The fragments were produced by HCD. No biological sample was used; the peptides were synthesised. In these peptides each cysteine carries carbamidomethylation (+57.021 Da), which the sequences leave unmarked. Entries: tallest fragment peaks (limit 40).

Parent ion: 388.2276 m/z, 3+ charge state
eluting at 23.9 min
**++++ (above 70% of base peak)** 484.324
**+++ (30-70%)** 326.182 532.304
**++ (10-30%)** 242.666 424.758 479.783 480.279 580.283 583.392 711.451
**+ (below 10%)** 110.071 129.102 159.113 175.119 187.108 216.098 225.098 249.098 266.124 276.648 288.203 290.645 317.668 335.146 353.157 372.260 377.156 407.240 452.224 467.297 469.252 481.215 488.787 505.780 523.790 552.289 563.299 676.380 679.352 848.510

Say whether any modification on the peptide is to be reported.
Nope.

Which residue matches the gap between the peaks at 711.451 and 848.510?
With a residue mass of 137.059, histidine (H) matches the gap of 137.059.

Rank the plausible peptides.
VSQHQVPVLR
Chance of being right: 0.99
Alternative assignments: none in contention

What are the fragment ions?
imm. H (110.071) | a2 (159.113) | y1 (175.119) | b2 (187.108) | SQ internal (216.098) | y4++ (242.666) | QH internal (266.124) | y2 (288.203) | b5++ (290.645) | SQH-H2O internal (335.146) | SQH internal (353.157) | y7++ (424.758) | b4 (452.224) | y4-NH3 (467.297) | y8-NH3++ (480.279) | SQHQ internal (481.215) | y4 (484.324) | y8++ (488.787) | y9-NH3++ (523.790) | y9++ (532.304) | a5 (552.289) | b5 (580.283) | y5 (583.392) | b6 (679.352) | y6 (711.451) | y7 (848.510)

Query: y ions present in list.
y1, y2, y4, y5, y6, y7, y8 and y9.